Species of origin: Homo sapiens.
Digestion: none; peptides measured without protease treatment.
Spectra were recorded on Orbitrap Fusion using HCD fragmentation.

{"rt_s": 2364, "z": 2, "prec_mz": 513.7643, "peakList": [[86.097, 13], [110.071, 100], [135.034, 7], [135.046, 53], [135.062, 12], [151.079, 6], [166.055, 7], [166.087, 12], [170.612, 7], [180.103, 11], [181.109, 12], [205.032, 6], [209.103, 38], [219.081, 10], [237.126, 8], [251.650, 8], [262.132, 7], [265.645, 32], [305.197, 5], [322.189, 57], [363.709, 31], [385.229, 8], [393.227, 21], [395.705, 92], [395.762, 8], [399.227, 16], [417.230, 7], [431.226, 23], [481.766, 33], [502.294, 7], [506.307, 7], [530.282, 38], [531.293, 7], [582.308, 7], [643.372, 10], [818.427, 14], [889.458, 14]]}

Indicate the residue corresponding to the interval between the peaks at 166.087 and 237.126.
The separation is 71.039, consistent with alanine (A) at residue mass 71.037.

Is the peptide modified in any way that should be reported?
Yes (oxidation on M7).

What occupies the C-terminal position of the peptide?
Phenylalanine, F.

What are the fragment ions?
166.087 y1+, 237.126 y2+, 818.427 y7+, 889.458 y8+, 209.103 b2+, 393.227 b4+, 530.282 b5+, 265.645 b5++, 643.372 b6+, 322.189 b6++, 395.705 b7++, 431.226 b8++, 262.132 b3-H2O+, 181.109 a2+, 502.294 a5+, 481.766 precursor-CH4SO++, 219.081 internal M[Oxidation]A, 86.097 imm. L/I, 110.071 imm. H

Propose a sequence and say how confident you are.
1. HAALHLM[Oxidation]AF 99%

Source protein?
Lysosomal membrane ascorbate-dependent ferrireductase CYB561A3 (CYB561A3, Q8NBI2), residues 83 to 91.

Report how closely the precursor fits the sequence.
The calculated value is m/z 513.7631, and the resulting error is +2.3 ppm.

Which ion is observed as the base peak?
That peak, m/z 110.071, is imm. H: the immonium ion of histidine.